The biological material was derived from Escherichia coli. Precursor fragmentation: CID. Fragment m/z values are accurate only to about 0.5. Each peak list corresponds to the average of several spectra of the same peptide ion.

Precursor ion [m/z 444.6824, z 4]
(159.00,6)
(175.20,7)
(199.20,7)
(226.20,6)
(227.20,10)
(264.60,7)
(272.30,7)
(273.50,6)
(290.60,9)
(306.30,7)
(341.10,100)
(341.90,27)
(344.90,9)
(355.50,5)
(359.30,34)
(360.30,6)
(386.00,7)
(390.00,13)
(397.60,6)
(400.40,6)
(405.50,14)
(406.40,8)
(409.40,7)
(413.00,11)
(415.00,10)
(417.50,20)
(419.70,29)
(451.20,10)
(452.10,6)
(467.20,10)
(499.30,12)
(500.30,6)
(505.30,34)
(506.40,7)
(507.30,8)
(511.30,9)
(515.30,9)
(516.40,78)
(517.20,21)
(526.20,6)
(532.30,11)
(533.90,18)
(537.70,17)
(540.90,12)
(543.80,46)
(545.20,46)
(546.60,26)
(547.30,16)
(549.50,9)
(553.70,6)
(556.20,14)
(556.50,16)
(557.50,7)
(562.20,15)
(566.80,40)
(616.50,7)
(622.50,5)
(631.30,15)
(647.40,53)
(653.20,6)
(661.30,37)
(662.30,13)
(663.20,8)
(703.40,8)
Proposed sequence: M(ox)DDHETYGEHWSPR
Conf.: high
Not ruled out: none in contention
Modifications: oxidation on M1
Monoisotopic mass: 1774.7005 Da
Intensity explained: 31%
Source protein: Colicin I receptor (cirA, P17315)
Interpreted peaks: 516.40 -> y8++; 543.80 -> y13+++; 545.20 -> y4+; 566.80 -> y9++; 359.30 -> y3+; 505.30 -> y12+++; 631.30 -> y10++; 515.30 -> b4+; 272.30 -> y2+; 175.20 -> y1+; 159.00 -> Imm-W; 360.30 -> y3+ isotope